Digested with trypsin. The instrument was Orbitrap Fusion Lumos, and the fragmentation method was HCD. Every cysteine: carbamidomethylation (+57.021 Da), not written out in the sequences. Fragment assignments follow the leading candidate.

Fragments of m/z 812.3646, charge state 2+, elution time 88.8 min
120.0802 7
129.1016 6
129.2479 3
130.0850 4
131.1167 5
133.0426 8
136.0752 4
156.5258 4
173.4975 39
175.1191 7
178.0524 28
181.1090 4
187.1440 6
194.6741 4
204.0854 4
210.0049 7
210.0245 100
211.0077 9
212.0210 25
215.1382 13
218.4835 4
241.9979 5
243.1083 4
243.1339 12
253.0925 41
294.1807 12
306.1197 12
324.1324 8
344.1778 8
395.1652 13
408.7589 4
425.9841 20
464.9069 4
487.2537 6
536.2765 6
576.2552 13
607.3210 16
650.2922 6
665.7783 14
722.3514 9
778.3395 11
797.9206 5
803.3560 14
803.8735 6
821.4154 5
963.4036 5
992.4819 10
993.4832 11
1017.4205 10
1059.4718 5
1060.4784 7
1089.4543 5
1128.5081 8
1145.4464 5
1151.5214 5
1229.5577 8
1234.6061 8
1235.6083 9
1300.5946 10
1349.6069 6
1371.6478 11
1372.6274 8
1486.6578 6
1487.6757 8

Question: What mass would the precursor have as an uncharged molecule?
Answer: The calculation (m/z − 1.00728) × 2 returns 1622.715 Da.

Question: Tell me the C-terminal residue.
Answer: Lysine, symbol K.

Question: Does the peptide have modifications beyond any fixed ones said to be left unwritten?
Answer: No reportable modification.

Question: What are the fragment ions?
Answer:
ion	m/z
immonium F	120.0802
y1-H2O	129.1016
y1-NH3	130.0850
immonium C(cam)	133.0426
internal AGN	243.1083
b2	253.0925
y2	294.1807
b3-H2O	306.1197
b3	324.1324
b4	395.1652
y5	536.2765
y6	607.3210
b13^2+	665.7783
y7	722.3514
parent-H2O^2+	803.3560
y8	821.4154
b9	1017.4205
y10	1128.5081
b11	1145.4464
y11	1229.5577
y12	1300.5946
y13	1371.6478
y14	1486.6578

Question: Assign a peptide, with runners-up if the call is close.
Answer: {"HDAATCFVDAGNAFK": "near certain"}

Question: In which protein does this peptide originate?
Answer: Alpha-soluble NSF attachment protein (Napa, Q9DB05), residues 79 to 93.

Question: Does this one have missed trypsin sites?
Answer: Missed sites: 0.

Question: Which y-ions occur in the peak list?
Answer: y2, y5, y6, y7, y8, y10, y11, y12, y13 and y14.

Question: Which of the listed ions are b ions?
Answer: b2, b3, b4, b9, b11 and b13.